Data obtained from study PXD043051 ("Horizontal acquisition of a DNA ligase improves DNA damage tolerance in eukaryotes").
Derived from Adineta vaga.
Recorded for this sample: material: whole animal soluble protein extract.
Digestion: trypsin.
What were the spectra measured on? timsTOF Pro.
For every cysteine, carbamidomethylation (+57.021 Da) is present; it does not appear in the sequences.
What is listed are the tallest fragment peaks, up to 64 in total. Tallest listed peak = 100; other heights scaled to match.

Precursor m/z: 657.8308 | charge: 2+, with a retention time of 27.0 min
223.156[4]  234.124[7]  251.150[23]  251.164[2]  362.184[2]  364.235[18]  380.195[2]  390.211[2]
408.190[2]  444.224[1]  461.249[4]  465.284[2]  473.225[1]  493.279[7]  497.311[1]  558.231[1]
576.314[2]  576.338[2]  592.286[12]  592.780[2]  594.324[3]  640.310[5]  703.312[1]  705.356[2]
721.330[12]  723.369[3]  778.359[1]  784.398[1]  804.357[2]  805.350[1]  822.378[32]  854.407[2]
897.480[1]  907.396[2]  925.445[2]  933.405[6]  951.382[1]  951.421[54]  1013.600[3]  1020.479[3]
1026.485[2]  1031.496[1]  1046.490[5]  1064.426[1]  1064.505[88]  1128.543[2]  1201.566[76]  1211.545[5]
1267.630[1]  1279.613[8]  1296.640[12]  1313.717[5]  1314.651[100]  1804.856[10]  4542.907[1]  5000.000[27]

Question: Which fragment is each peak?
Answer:
390.211 → y(3) +TNR
461.249 → y(4) +A
592.286 → y(5) +M
721.330 → y(6) +E
822.378 → y(7) +T
951.421 → y(8) +E
1064.505 → y(9) +L
1201.566 → y(10) +H
251.150 → b(2) +LH
364.235 → b(3) +L
493.279 → b(4) +E
594.324 → b(5) +T
723.369 → b(6) +E
362.184 → b(6)(2+)
854.407 → b(7) +M
925.445 → b(8) +A
1026.485 → b(9) +T
444.224 → y(4)-NH3
805.350 → y(7)-NH3
933.405 → y(8)-H2O
1046.490 → y(9)-H2O
576.314 → b(5)-H2O
705.356 → b(6)-H2O
223.156 → a(2)
465.284 → a(4)
1314.651 → precursor
380.195 → internal-HLE
473.225 → internal-LETE

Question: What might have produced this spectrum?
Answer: LHLETEMATNR
Probability correct: 0.99
Competing matches: none in contention
Probably co-isolated: YHQEILLAAQK (2+), giving b(4) 558.231, b(6) 784.398, b(7) 897.480, y(9) 1013.600